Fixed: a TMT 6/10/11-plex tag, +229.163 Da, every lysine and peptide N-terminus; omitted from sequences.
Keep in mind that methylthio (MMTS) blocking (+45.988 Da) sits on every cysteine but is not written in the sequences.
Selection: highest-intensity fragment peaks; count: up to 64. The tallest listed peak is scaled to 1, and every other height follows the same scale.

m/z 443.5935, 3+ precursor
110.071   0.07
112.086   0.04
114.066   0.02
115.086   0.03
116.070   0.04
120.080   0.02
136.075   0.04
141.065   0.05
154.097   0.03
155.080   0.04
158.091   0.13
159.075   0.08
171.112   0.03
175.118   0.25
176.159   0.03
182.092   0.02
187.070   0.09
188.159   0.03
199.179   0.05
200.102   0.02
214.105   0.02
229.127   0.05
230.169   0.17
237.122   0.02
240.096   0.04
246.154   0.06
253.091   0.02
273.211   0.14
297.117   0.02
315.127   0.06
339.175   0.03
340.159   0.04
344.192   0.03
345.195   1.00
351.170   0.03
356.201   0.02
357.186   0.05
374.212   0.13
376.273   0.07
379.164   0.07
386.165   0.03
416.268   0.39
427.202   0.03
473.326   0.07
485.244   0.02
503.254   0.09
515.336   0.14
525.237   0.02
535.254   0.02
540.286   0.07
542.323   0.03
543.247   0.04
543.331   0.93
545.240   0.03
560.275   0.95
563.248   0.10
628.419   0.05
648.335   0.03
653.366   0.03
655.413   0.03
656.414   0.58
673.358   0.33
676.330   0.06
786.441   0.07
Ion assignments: Imm-R-NH3 112.086 | y1-NH3 158.091 | GE-CO internal 159.075 | IG internal 171.112 | y1 175.118 | GE internal 187.070 | QA internal 200.102 | y2-NH3 229.127 | intact tag 230.169 | y2 246.154 | GEQ-H2O internal 297.117 | GEQ internal 315.127 | b1 345.195 | y3-H2O 356.201 | y3-NH3 357.186 | y3 374.212 | GEQA internal 386.165 | a2 416.268 | y4-H2O 485.244 | y4 503.254 | a3 515.336 | y5-NH3 543.247 | b3 543.331 | y5 560.275 | a4 628.419 | b4 656.414 | y6 673.358 | y7 786.441
Assignment: DVVLIGEQAR
Assignment confidence: 99%
Chemical formula: C55[13C]4H102N15[15N]O18 | Monoisotopic mass: 1327.7663 Da | Share of listed intensity explained: 80% | Residues whose order the peaks leave open: none
Looks chimeric with: CPSIILHDR [z=3] - y3 427.202 | y4 540.286 | b3 563.248 | y5 653.366 | b4 676.330

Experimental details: The study's record names Mus musculus and Rattus norvegicus. Protease: trypsin. The instrument used was Q Exactive HF.